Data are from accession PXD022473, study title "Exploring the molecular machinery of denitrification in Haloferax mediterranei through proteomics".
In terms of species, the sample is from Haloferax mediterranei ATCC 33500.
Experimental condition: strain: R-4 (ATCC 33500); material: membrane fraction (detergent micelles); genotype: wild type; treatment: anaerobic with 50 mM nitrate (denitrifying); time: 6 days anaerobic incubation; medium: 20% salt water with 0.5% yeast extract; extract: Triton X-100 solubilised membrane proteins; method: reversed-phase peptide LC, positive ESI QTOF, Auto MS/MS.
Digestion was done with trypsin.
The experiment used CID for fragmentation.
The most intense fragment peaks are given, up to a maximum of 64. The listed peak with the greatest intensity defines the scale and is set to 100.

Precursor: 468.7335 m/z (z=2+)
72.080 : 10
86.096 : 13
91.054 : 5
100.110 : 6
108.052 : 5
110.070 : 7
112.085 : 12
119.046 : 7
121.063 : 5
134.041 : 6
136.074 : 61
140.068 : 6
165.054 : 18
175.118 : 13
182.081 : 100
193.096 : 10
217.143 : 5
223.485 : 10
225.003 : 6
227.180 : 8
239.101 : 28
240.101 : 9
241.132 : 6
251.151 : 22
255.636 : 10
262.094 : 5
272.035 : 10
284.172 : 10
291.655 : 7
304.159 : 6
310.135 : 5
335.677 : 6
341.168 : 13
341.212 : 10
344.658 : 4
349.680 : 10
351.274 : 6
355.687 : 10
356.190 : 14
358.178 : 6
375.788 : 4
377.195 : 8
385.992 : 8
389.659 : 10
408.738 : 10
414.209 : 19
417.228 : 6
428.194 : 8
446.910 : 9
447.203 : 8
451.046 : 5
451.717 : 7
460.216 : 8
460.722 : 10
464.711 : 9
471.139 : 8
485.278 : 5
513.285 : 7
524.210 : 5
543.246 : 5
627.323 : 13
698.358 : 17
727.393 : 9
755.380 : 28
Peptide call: LHYVNAGY
Match confidence: secure
Close rivals: -
PTMs: none
Elemental formula: C44H61N11O12
Theoretical neutral mass: 935.4501 Da
Mass error: +2.5 ppm
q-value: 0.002
Organism: Haloferax mediterranei
Order not shown by the fragments: L1-H2
Ions assigned: immonium V at 72.080, immonium L/I at 86.096, immonium H at 110.070, immonium Y at 136.074, y1 at 182.081, y2 at 239.101, b2 at 251.151, y3 at 310.135, b6-NH3²⁺ at 341.168, b6²⁺ at 349.680, b3 at 414.209, precursor-NH3²⁺ at 460.216, precursor-NH3²⁺ 13C at 460.722, b4 at 513.285, b5 at 627.323, b6 at 698.358, b7 at 755.380